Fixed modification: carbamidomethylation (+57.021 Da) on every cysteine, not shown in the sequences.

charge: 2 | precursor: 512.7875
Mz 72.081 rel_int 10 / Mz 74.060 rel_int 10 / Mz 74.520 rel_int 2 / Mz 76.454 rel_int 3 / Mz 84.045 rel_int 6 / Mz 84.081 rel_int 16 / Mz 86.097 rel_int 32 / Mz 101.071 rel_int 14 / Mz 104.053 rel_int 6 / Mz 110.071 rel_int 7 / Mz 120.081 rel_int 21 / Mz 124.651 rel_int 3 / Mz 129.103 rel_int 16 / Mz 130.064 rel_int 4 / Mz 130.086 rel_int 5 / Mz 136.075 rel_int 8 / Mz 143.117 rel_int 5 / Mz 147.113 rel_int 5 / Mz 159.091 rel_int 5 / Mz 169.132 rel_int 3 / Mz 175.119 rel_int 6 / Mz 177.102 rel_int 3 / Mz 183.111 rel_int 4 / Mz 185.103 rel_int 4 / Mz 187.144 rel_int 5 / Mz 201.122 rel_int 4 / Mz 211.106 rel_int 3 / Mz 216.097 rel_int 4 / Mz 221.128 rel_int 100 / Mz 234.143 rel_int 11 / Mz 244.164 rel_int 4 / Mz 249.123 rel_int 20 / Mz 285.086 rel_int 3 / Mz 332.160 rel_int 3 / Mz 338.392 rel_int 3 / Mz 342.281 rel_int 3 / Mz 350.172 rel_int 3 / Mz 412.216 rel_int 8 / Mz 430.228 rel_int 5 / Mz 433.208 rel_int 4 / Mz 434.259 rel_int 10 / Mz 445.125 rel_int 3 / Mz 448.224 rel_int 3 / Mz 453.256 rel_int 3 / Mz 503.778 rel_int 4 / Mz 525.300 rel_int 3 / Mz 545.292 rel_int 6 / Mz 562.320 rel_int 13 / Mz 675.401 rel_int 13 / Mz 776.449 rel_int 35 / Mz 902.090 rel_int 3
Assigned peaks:
147.11,y1
234.14,y2
434.26,y4
562.32,y5
675.40,y6
776.45,y7
249.12,b2
350.17,b3
129.10,y1-H2O
130.09,y1-NH3
545.29,y5-NH3
453.26,y8-H2O(2+)
332.16,b3-H2O
74.06,a1
221.13,a2
503.78,prec-H2O(2+)
183.11,int(SI-H2O)
201.12,int(SI)
216.10,int(QS)
430.23,int(TLQS)
84.05,immonium Q-NH3
84.08,immonium K-NH3
86.10,immonium L/I
101.07,immonium Q
120.08,immonium F
Candidate: TFTLQSISK
Probability correct: 99%
Modifications: none | Molecular formula: C46H77N11O15 | Calculated mass: 1023.5601 Da | Bonds covered: 6 of 8 | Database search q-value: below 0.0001 | Organism: Bacillus atrophaeus | Observed mass: 1023.560 Da

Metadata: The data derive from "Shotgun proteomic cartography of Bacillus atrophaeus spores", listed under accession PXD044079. Source species: Bacillus atrophaeus ATCC 9372. Sample conditions: strain: ATCC 9372; material: spores; extract: SDS-PAGE single band, trypsin digest. Protease for the digest: trypsin. MS instrument: Q Exactive HF.